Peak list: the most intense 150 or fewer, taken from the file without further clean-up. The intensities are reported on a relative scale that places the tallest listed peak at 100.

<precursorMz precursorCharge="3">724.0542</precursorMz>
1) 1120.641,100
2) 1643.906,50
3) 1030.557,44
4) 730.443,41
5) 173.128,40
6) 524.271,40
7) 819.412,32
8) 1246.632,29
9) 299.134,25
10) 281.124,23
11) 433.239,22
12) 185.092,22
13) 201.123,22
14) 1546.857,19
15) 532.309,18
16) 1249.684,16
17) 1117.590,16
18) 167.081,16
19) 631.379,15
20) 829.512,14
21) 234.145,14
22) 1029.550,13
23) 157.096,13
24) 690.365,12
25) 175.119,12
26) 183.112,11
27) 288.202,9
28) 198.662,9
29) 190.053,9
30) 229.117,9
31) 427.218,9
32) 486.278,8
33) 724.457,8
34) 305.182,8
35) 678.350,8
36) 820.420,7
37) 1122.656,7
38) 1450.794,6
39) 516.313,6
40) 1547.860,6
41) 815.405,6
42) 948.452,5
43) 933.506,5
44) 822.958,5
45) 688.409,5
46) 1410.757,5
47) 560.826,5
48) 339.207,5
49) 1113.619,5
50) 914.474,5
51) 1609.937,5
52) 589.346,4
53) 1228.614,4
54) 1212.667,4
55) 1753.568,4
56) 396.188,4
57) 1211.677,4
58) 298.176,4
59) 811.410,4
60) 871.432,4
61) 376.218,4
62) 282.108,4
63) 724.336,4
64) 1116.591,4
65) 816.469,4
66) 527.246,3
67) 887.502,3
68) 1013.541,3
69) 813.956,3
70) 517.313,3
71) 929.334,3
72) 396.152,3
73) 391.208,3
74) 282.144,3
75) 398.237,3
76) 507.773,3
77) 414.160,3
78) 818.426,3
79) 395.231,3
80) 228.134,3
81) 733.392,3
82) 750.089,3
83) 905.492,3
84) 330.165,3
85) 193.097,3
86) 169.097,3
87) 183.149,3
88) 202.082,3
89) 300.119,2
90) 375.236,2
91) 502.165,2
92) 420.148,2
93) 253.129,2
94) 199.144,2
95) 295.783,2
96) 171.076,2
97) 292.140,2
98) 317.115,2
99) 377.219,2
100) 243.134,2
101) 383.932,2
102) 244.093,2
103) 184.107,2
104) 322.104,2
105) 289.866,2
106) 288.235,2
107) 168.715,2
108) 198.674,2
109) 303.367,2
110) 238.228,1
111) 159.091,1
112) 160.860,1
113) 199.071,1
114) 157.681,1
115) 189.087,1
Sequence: LDPSNPPSLEPGHVVVVGAASK (prob. 99%)
Formula: C96H156N26O31; Calculated mass: 2169.1430 Da; Mass error: -1.0 ppm; Matched intensity: 50%; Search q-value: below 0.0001; Source protein: Adducin related protein (G4V7X9); Protein's organism: Schistosoma mansoni; Neutral mass: 2169.141 Da; Order not fixed by the main ion series: L1-D2, P3-N5, P7-L9, P11-H13, S21-K22
Annotation: y2 234.145, y3 305.182, y4 376.218, y5 433.239, y6 532.309, y7 631.379, y8 730.443, y9 829.512, y12 1120.641, y12(2+) 560.826, y13 1249.684, y16 1546.857, y17 1643.906, b2 229.117, b5 527.246, y19-17(2+) 914.474, b16-17(2+) 811.410, a2 201.123, a3 298.176, int. VGA 228.134, int. PSN-18 281.124, int. DPS-18 282.108, int. PPS 282.144, int. PGH 292.140, int. PSN 299.134, int. DPS 300.119, int. SLE 330.165, int. PGHV 391.208, int. PPSL 395.231, int. PSNP 396.188, int. DPSN 414.160, int. PSLE 427.218, int. PPSLE 524.271, int. PGHVVV 589.346, y4 13C 377.219, y16 13C 1547.860

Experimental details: Organism(s): Schistosoma mansoni. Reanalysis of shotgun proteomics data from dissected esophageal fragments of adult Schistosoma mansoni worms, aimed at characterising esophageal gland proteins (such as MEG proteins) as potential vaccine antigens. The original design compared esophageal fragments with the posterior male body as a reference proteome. Experimental condition: material: esophageal fragment of adult worm; time: adult, 45 days after mouse infection. The peptides come from proteins digested with trypsin. Spectra were acquired on Q Exactive HF.